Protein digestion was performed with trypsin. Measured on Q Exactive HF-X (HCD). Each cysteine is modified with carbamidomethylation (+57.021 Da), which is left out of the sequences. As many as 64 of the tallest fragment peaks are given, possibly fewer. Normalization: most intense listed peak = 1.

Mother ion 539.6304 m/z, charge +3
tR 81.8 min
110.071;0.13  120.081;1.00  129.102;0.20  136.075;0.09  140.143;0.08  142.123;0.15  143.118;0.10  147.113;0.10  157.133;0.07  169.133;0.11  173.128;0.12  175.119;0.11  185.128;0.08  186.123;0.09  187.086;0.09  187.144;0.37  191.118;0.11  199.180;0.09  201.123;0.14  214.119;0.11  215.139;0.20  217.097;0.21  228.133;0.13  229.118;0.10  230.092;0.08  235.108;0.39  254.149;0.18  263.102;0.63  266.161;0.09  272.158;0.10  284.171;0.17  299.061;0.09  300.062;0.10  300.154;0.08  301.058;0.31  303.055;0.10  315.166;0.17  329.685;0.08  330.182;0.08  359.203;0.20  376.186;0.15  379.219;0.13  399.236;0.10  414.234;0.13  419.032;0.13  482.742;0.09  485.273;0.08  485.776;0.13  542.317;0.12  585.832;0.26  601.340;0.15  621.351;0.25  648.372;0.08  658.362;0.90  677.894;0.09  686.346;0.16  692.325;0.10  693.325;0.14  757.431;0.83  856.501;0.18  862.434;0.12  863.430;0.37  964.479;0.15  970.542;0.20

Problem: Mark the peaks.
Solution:
* 175.119 = y1
* 359.203 = y3
* 601.340 = y6
* 658.362 = y7
* 329.685 = y7++
* 757.431 = y8
* 379.219 = y8++
* 856.501 = y9
* 970.542 = y10
* 485.776 = y10++
* 542.317 = y11++
* 585.832 = y12++
* 621.351 = y13++
* 677.894 = y14++
* 263.102 = b2
* 376.186 = b3
* 235.108 = a2
* 157.133 = int. LA-CO
* 173.128 = int. SL-CO
* 185.128 = int. LA
* 186.123 = int. GK
* 201.123 = int. SL
* 214.119 = int. NV
* 228.133 = int. LN
* 229.118 = int. DL
* 254.149 = int. LAS-H2O
* 272.158 = int. LAS
* 300.154 = int. DLA
* 315.166 = int. SLN
* 414.234 = int. SLNV
* 120.081 = F immonium

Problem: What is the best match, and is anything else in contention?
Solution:
1. FDLASLNVVGGGKPSR [confident, 99%]

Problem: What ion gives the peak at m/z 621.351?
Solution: The m/z 621.351 peak is y13++, meaning the last 13 residues (ASLNVVGGGKPSR), charge 2+.